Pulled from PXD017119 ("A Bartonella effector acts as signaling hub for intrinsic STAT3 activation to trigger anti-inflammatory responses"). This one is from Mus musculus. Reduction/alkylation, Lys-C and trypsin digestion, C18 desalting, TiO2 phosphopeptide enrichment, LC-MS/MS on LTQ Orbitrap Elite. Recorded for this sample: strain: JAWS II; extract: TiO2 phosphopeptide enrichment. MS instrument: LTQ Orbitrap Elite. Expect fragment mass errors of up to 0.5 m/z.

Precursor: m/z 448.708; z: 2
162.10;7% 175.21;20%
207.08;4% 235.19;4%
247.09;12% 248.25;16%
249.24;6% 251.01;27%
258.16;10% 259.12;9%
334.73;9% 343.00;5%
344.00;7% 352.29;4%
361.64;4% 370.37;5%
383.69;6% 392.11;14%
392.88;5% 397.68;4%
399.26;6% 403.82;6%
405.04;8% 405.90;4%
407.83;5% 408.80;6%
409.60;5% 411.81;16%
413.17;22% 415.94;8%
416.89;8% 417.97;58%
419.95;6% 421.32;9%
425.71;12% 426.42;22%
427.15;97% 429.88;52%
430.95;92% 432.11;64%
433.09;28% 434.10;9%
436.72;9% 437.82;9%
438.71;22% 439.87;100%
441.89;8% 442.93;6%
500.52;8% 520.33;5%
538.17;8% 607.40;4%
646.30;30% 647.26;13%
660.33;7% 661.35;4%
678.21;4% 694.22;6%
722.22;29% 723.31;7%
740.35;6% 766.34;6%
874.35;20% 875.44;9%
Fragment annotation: 175.21 -> y1, 740.35 -> y7, 427.15 -> b4, 722.22 -> b7, 538.17 -> b6-NH3, 694.22 -> a7, 439.87 -> parent-H2O(2+)
First choice: RAAQAGS(+79.97)R (probable)
Modified residues: phosphorylation on S7
Chemical formula: C31H58N15O14P
Monoisotopic mass: 895.4025 Da
Explained intensity: 25%
Cleavages seen: 3 of 7
Measured neutral mass: 895.401 Da